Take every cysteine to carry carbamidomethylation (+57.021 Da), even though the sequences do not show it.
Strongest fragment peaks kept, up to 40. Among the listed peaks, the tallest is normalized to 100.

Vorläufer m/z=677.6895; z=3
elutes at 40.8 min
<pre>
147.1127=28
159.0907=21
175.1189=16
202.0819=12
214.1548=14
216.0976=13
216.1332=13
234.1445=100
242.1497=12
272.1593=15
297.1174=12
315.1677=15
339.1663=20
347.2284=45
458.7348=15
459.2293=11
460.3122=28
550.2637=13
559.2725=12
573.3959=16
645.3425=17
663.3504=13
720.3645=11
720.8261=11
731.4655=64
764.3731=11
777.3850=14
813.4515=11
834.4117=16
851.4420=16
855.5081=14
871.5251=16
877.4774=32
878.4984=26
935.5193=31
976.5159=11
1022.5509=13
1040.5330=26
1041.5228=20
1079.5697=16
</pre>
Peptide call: QLTHSLGGGTGSGM[Oxidation]GTLLLSK
Confidence: 50%
Other candidates: QLTHSLGGGTGSGM[Oxidation]GTLLISK [50%]
These differ only by I and L, which have the same mass.
Precursor neutral mass: 2030.047 Da
Identified fragments, assuming the first:
y1 147.1127
y2 234.1445
y3 347.2284
y4 460.3122
y5 573.3959
y7 731.4655
y8 878.4984
y9 935.5193
y10 1022.5509
y11 1079.5697
b2 242.1497
b9 851.4420
y2-H2O 216.1332
y9-CH4SO 871.5251
b5-NH3 550.2637
b6-NH3 663.3504
b7-NH3 720.3645
b8-NH3 777.3850
b9-NH3 834.4117
b16-H2O++ 720.8261
a2 214.1548
internal-GSG 202.0819
internal-GGT 216.0976
internal-GTL 272.1593
internal-SLGG 315.1677

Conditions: The sample was taken from Homo sapiens. Serum autoantibodies from pemphigus patients were affinity-purified on the autoantigen desmoglein, and the bound and unbound antibody fractions were sequenced by mass spectrometry. The aim was to define the clonal diversity and variable gene usage of the serum autoantibody response and compare it with genetic (phage display) data. Some patients were sampled repeatedly over years to follow clonal dynamics. Recorded for this sample: material: serum antibodies; clinical group: pemphigus; extract: desmoglein affinity-purified (bound) fraction; method: LC-MS/MS, Q Exactive Plus. The data were collected using HCD fragmentation.